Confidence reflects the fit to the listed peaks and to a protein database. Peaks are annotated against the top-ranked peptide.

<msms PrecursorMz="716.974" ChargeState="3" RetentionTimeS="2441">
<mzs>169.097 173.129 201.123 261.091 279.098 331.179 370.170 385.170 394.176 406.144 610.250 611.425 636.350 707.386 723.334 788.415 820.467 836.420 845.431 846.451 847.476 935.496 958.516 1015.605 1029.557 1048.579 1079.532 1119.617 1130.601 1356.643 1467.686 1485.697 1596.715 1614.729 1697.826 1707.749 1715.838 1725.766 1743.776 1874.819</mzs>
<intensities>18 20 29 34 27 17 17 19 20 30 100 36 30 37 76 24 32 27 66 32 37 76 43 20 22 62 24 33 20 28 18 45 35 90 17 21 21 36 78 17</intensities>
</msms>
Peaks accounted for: 394.176 y3; 610.250 y5; 723.334 y6; 836.420 y7; 1079.532 y9; 1356.643 y11; 1485.697 y12; 1614.729 y13; 1743.776 y14; 1874.819 y15; 406.144 b3; 1467.686 y12-18; 1596.715 y13-18; 1725.766 y14-18; 173.129 IS-28 internal; 201.123 IS internal; 261.091 ME internal; 279.098 YD internal
Hits:
- [Gln->pyro-Glu]-QYMEEENYDKIISEC[Carbamidomethyl]SK | confident
Modifications: cyclisation to pyroglutamate on the N-terminus and carbamidomethylation on C15; Chemical formula: C91H137N21O35S2; Observed mass: 2147.900 Da

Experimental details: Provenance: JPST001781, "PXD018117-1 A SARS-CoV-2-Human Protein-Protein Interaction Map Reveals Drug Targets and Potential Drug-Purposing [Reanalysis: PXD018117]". Tagged SARS-CoV-2 proteins expressed in human cells, affinity purified with interacting host proteins, digested and analysed by LC-MS/MS on a Q Exactive Plus; results processed with MaxQuant. Protease: trypsin. The instrument in this experiment was Q Exactive Plus.